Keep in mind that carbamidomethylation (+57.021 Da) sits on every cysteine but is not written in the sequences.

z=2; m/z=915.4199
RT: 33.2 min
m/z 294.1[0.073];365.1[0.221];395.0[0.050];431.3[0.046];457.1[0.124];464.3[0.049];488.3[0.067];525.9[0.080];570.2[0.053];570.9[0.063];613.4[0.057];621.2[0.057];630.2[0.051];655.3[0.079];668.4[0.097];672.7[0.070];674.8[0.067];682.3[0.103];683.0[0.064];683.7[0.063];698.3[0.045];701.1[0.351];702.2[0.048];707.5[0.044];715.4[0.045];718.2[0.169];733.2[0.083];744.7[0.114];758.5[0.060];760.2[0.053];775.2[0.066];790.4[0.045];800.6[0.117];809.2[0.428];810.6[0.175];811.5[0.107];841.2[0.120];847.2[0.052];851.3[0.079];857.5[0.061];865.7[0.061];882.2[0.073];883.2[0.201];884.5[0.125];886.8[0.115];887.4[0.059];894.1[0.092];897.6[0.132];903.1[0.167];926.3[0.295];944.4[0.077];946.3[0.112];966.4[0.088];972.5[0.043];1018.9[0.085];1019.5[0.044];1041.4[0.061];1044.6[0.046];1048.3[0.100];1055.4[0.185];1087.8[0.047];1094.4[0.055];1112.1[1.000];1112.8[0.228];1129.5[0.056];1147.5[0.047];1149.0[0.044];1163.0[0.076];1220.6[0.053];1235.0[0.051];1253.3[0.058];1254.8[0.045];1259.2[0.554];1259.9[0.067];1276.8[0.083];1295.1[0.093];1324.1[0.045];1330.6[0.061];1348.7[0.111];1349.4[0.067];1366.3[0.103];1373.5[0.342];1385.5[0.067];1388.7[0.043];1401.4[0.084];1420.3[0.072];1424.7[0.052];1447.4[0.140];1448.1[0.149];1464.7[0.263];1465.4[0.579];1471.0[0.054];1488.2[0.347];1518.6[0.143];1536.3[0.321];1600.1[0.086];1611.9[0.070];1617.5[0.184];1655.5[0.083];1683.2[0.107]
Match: VLEDNFGEDEM(ox)AVAFK
Certainty: 0.99
Molecular formula: C80H120N18O29S | Error: +3.4 ppm | Protein: Amino acid ABC transporter substrate-binding protein (PAAT family) (C8U37_101158, A0A2T5IR90) | Location: 216-231 | Neutral mass: 1828.825 Da
Matched peaks:
y2+: 294.1
y3+: 365.1
b4+: 457.1
y4+: 464.3
b5+: 570.9
y11++: 630.2
y6+: 682.3
b6-NH3+: 701.1
b6-NH3+ 13C: 702.2
b6+: 718.2
y13++: 744.7
b7+: 775.2
y14++: 809.2
y8+: 926.3
y9+: 1055.4
y10-H2O+: 1094.4
y10+: 1112.1
y11+: 1259.2
b11+: 1295.1
b12-NH3+: 1349.4
b12+: 1366.3
y12+: 1373.5
b13-H2O+: 1447.4
b13+: 1465.4
y13+: 1488.2
b14-H2O+: 1518.6
b14+: 1536.3
y14+: 1617.5
a15+: 1655.5

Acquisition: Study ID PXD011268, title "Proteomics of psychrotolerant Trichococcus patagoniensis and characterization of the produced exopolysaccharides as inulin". The sample comes from Trichococcus patagoniensis. Sample details: strain: DSM 18806T; material: cells; treatment: growth at 30 °C; extract: French press lysate, in-gel tryptic digest; fraction: gel slice c. Digestion enzyme: trypsin. The measurements used LTQ Orbitrap as the mass spectrometer and CID for fragmentation. Fragment m/z values are accurate only to about 0.5.